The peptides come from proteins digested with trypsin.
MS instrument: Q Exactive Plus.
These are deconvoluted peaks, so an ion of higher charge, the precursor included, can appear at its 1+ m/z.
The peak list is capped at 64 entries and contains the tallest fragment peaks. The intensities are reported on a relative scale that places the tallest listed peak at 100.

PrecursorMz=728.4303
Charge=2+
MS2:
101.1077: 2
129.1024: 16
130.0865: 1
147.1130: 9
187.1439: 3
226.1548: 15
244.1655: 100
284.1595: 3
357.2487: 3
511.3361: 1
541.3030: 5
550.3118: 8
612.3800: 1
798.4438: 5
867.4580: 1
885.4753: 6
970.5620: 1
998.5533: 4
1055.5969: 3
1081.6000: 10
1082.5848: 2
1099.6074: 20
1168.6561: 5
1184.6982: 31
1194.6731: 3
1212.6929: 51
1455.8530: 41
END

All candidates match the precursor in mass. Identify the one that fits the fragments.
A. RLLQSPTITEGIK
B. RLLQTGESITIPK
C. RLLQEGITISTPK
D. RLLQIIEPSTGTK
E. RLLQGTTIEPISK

B
The matched b and y ions number 2 for A, 11 for B, 4 for C, 2 for D and 2 for E.

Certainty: very strong
Explained peaks:
mz,ion
147.11,y1
244.17,y2
357.25,y3
511.34,b4
612.38,b5
798.44,b7
885.48,b8
998.55,b9
1099.61,b10
550.31,b10++
1212.69,b11
129.10,y1-H2O
130.09,y1-NH3
226.15,y2-H2O
1168.66,y11-H2O
867.46,b8-H2O
1081.60,b10-H2O
1082.58,b10-NH3
541.30,b10-H2O++
1194.67,b11-H2O
970.56,a9
1184.70,a11
1455.85,prec
101.11,imm. K